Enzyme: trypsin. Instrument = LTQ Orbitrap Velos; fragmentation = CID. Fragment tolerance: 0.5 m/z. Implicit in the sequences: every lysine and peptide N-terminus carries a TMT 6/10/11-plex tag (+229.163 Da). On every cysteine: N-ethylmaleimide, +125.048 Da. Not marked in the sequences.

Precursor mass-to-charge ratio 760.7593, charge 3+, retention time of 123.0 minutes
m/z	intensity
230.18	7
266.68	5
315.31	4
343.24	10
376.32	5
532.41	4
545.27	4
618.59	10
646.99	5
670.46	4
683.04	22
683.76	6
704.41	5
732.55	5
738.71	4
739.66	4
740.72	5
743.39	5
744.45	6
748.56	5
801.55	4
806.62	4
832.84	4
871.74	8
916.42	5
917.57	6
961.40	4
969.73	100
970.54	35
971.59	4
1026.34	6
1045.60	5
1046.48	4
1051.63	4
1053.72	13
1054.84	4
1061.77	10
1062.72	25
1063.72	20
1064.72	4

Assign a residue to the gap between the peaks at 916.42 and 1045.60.
The observed gap, 129.18, agrees with the residue mass of glutamate (E), 129.04.

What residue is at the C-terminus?
Arginine, i.e. R.

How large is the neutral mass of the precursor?
2279.256 Da [(m/z − 1.00728) × 3].

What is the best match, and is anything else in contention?
LPVMMDEALNYLEKR [firm]

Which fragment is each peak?
532.41 y(2)+, 266.68 y(2)++, 1051.63 y(6)+, 618.59 y(8)++, 683.04 y(9)++, 740.72 y(10)++, 871.74 y(12)++, 969.73 y(14)++, 343.24 b(1)+, 670.46 b(4)+, 916.42 b(6)+, 1045.60 b(7)+, 1053.72 b(14)++, 315.31 a(1)+, 1046.48 b(7)+ isotope

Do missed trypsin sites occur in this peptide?
1 altogether: after K14.